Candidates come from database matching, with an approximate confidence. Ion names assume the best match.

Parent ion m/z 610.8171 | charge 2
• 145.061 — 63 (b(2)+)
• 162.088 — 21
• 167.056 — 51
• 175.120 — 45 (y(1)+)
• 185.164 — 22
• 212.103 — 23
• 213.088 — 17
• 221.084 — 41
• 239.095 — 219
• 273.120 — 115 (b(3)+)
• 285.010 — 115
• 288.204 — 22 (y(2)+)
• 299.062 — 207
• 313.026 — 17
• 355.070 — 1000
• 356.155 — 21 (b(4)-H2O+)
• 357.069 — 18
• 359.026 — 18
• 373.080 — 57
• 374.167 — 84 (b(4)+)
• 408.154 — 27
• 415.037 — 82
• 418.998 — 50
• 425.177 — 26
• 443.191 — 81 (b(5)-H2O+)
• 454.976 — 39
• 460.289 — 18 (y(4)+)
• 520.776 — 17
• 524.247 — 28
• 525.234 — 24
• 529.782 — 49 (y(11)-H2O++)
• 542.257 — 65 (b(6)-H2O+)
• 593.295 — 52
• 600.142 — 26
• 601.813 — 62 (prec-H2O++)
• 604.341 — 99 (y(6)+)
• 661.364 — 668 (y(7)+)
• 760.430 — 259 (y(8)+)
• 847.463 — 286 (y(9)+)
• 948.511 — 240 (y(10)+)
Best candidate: SGQTSVGGSTALR [99%]
PTMs: none
Chemical formula: C48H85N17O20
Matched intensity: 50%
Protein match: V-set and immunoglobulin domain-containing protein 2 (VSIG2, Q96IQ7)
Location: 153-165
Organism: Homo sapiens
Neutral mass: 1219.620 Da

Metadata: Source species: Homo sapiens. The technique used to fragment the peptides was HCD.